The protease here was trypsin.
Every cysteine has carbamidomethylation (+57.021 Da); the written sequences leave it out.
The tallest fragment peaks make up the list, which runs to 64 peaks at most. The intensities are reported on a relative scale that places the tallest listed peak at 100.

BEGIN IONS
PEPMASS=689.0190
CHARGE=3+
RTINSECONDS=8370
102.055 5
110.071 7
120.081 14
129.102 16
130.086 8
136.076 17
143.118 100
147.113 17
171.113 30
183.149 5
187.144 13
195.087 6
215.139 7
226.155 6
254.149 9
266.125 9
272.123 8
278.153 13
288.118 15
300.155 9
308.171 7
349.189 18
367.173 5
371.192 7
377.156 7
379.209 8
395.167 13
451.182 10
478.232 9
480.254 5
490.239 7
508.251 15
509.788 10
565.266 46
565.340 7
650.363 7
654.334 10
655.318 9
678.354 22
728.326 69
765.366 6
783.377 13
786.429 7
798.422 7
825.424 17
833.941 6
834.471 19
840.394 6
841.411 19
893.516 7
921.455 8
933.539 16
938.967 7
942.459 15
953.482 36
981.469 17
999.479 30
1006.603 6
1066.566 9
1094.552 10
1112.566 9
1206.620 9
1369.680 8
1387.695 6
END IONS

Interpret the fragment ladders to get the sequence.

The precursor's neutral mass is 2064.035 Da, given m/z 689.0190 and charge 3+.

The y series is read from the C-terminus and starts from water plus a proton (19.018):
y1 147.113: +128.095 = K
y2 278.153: +131.040 = M
y3 349.189: +71.036 = A
y4 478.232: +129.043 = E
y6 728.326: +250.094 = possibly S + Y (order not shown)
y7 841.411: +113.085 = L/I
y8 942.459: +101.048 = T
y9 999.479: +57.020 = G
y10 1112.566: +113.087 = L/I
y12 1387.695: +275.129 = possibly F + Q, or K + M(+15.99) (order not shown)
From the last y ion to the whole peptide (MH+): 677.35 = residues not identified by this step

For the b series, read from the N-terminus and start from a proton (1.007):
b2 171.113: +170.106 = possibly A + V, or G + L/I (order not shown)
b3 300.155: +129.042 = E
b4 371.192: +71.037 = A
b6 565.266: +194.074 = possibly G + H (order not shown)
b7 678.354: +113.088 = L/I
b8 825.424: +147.070 = F
b9 953.482: +128.058 = Q
b10 1066.566: +113.084 = L/I

What the steps support is <170.106>EA<194.074>LFQLGTL<250.094>EAMK; they leave the rest open. L = Leu or Ile.

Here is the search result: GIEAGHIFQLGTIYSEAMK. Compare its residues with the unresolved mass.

Gap 170.106 -> GI (170.106)
Gap 194.074 -> GH (194.080)
Gap 250.094 -> YS (250.095)
The peptide's calculated mass is 2064.035 Da.

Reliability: secure, 98%
Peaks accounted for: immonium E = 102.055, immonium H = 110.071, immonium F = 120.081, y1-H2O = 129.102, y1-NH3 = 130.086, immonium Y = 136.076, a2 = 143.118, y1 = 147.113, b2 = 171.113, int(TI-CO) = 187.144, int(GH) = 195.087, int(TI) = 215.139, int(AGH) = 266.125, y2 = 278.153, int(SEA) = 288.118, b3 = 300.155, int(GHI) = 308.171, y3 = 349.189, b4 = 371.192, int(AGHI) = 379.209, int(EAGH) = 395.167, int(YSEA) = 451.182, y4 = 478.232, b6 = 565.266, a7 = 650.363, b7 = 678.354, y6 = 728.326, b8 = 825.424, y7 = 841.411, y17-H2O(2+) = 938.967, y8 = 942.459, b9 = 953.482, y9-H2O = 981.469, y9 = 999.479, b10 = 1066.566, y10-H2O = 1094.552, y10 = 1112.566, b12-H2O = 1206.620, y12-H2O = 1369.680, y12 = 1387.695